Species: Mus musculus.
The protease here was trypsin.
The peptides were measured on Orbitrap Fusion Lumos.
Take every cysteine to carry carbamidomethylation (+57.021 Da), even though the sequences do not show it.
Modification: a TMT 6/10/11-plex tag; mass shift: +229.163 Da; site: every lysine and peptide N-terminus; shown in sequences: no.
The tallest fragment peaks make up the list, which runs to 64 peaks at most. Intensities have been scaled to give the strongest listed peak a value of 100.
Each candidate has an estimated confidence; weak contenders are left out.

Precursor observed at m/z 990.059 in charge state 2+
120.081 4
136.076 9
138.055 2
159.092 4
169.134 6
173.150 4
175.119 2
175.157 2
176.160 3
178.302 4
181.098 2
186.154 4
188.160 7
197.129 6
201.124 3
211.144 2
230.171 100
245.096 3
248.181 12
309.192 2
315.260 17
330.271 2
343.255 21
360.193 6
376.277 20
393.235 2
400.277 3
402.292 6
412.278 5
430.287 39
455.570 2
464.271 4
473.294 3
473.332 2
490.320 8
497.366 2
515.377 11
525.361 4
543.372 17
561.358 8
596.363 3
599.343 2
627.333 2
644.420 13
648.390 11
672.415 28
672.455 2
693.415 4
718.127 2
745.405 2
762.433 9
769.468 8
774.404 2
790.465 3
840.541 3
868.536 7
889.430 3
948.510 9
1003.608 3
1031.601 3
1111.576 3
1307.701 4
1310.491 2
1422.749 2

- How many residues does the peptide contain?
  13 residues.

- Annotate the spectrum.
  376.277 y1, 490.320 y2, 561.358 y3, 648.390 y4, 762.433 y5, 948.510 y6, 1111.576 y7, 1307.701 y9, 343.255 b1, 430.287 b2, 543.372 b3, 672.415 b4, 769.468 b5, 868.536 b6, 1031.601 b7, 473.294 y2-NH3, 745.405 y5-NH3, 412.278 b2-H2O, 525.361 b3-H2O, 315.260 a1, 402.292 a2, 515.377 a3, 644.420 a4, 840.541 a6, 1003.608 a7, 169.134 PV-CO internal, 197.129 PV internal, 201.124 SL internal, 360.193 PVY internal, 136.076 immonium Y, 159.092 immonium W, 230.171 intact tag

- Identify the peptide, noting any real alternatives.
  * LSLEPVYWNSANK (confident)

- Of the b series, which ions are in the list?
  b1, b2, b3, b4, b5, b6 and b7.